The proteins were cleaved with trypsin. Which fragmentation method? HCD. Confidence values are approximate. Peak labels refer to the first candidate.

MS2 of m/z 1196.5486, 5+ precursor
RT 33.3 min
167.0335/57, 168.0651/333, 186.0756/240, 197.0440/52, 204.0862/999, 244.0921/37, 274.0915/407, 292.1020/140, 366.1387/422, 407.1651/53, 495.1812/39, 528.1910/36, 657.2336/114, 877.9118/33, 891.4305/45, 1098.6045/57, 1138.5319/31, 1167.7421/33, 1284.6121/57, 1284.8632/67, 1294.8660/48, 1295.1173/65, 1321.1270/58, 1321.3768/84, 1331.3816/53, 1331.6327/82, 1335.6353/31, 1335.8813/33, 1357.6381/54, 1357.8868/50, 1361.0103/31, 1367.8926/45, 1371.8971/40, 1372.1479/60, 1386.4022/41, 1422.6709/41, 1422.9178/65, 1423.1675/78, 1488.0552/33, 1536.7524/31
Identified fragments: no assignments
Candidate sequences: unassigned
Observed mass: 5977.707 Da